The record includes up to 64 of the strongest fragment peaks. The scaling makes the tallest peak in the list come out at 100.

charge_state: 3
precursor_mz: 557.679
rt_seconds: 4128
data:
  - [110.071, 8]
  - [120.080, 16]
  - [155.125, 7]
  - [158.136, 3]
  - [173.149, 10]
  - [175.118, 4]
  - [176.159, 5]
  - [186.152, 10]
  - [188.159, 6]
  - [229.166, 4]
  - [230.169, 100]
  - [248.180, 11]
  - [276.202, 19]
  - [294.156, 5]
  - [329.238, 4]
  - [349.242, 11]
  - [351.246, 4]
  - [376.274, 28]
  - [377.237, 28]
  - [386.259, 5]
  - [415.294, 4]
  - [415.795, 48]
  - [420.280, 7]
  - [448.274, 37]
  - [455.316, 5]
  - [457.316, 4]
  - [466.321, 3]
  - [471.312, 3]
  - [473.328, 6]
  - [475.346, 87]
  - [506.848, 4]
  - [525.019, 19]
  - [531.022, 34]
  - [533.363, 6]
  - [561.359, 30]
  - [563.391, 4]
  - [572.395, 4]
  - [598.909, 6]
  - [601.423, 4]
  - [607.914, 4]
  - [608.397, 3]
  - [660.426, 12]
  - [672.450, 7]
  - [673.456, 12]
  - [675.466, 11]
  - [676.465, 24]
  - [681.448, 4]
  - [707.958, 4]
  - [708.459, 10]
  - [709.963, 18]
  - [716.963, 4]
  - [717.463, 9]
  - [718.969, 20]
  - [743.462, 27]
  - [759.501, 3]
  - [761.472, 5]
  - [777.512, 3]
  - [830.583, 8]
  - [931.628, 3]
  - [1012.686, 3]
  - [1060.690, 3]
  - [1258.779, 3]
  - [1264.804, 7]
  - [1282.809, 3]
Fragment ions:
ion	m/z
imm(F)	120.08
cleaved tag	230.17
a1	349.24
y1	376.27
b1	377.24
y3^2	415.80
a2	420.28
b2	448.27
y4-98^2	457.32
y5-98^2	506.85
p-98^3	525.02
a3	533.36
b3	561.36
y6-98^2	563.39
y7-98^2	598.91
b4	660.43
b5-98	743.46
y3	830.58
y5-98	1012.69
Plausible peptides:
* [+229.1629]-FALVT[+79.9663]PK[+229.1629]K[+229.1629] | confident
Mods: a TMT 6/10/11-plex tag on the N-terminus, phosphorylation on T5, a TMT 6/10/11-plex tag on K7 and a TMT 6/10/11-plex tag on K8; Monoisotopic mass: 1670.0141 Da; Cleavages seen: 6 of 7; Precursor neutral mass: 1670.015 Da

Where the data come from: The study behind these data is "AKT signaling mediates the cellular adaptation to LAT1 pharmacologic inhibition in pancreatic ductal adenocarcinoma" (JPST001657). The material is from Homo sapiens. Proteolytic enzyme: trypsin. Spectra from Q Exactive.